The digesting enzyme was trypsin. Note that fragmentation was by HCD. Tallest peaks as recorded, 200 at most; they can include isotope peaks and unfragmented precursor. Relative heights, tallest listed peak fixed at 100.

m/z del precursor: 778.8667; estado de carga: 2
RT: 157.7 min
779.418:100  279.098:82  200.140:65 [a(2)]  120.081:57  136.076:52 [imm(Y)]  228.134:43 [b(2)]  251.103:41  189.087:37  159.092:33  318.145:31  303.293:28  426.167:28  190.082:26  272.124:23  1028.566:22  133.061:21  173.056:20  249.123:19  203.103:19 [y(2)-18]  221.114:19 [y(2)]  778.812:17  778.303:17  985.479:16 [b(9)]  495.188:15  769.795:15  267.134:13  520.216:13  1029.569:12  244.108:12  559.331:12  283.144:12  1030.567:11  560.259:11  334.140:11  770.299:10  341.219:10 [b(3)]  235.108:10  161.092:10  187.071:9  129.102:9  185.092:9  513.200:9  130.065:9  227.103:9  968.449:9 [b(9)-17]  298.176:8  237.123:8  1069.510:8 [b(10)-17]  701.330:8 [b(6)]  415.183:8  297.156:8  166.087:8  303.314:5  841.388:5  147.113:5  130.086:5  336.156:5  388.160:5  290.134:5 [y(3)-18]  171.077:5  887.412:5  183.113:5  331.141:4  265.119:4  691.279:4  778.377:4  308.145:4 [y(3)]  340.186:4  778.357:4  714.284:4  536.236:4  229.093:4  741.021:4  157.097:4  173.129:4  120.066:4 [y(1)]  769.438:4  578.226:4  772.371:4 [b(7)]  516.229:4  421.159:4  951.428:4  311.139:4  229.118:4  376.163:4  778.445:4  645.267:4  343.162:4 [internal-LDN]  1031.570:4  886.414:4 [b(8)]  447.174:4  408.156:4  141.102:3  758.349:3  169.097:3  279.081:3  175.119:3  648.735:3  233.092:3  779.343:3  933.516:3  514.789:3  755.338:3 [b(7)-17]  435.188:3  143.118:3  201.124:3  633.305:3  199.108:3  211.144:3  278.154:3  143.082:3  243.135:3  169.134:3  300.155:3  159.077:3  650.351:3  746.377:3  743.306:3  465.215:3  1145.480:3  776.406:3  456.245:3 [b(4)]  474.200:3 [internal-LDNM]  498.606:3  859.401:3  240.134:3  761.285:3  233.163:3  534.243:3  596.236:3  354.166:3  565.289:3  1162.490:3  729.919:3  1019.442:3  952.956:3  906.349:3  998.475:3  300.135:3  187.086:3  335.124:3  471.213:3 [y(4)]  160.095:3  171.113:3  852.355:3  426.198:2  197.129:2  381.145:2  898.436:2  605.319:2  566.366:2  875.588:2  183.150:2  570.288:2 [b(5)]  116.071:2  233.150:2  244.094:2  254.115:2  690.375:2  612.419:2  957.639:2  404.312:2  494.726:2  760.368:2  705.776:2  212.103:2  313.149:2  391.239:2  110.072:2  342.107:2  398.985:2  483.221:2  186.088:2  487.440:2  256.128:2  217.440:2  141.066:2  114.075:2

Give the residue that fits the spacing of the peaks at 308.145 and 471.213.
The gap amounts to 163.068; the matching residue is tyrosine (Y) at residue mass 163.063.

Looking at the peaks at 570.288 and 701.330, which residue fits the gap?
The gap amounts to 131.042; the matching residue is methionine (M) at residue mass 131.040.

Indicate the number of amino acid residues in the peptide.
It contains 14 residues.

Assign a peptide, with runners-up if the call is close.
NILDNMANVTYSTT 0.99

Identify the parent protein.
Pre-mRNA-processing factor 40 homolog A (Prpf40a, Q9R1C7), residues 532 to 545.

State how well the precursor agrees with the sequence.
The deviation from the calculated m/z of 778.8667 is 0.0 ppm.